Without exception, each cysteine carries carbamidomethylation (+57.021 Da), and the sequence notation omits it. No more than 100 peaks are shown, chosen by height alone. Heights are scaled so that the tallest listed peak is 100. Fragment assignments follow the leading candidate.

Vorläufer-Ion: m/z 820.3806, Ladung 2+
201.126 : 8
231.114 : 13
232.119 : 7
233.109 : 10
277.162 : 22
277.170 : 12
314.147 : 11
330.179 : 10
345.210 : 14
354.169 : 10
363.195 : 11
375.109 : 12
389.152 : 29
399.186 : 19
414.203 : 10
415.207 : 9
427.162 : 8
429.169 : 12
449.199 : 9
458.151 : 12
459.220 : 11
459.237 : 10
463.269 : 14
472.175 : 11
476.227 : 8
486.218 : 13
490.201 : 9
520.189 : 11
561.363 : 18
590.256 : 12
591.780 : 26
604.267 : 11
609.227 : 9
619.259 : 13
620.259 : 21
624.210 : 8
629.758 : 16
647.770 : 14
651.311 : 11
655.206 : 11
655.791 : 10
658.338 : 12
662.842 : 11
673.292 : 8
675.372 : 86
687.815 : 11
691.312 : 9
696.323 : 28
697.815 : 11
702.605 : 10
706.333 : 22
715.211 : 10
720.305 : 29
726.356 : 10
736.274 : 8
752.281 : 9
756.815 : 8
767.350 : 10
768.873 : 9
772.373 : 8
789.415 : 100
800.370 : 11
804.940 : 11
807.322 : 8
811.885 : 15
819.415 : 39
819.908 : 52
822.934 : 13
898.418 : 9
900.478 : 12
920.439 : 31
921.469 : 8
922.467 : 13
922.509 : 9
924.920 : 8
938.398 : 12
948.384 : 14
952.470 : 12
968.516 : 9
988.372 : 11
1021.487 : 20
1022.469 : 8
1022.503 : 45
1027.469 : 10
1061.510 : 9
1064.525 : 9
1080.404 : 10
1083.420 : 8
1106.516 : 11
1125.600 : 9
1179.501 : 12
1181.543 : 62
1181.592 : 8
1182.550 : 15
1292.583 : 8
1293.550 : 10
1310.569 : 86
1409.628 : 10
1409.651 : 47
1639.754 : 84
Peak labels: 363.195 y3, 675.372 y6, 789.415 y7, 920.439 y8, 1021.487 y9, 1181.543 y10, 1310.569 y11, 655.791 y11++, 1409.651 y12, 231.114 b2, 330.179 b3, 459.220 b4, 619.259 b5, 720.305 b6, 658.338 y6-NH3, 772.373 y7-NH3, 1292.583 y11-H2O, 1293.550 y11-NH3, 696.323 y12-H2O++, 811.885 p-NH3++, 1639.754 p, 1182.550 y10 13C
Candidate: MVVECTMNNVVSTR
How sure: firm, 99%
Modifications: only the fixed ones; Chemical formula: C65H114N20O23S3; Intensity explained: 42%; Protein match: Fatty acid-binding protein 9 (Fabp9, O08716)

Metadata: The sample was sourced from Mus musculus. Recorded for this sample: method: nanoLC-MS/MS, timsTOF Pro. Enzymatic digestion was performed using trypsin.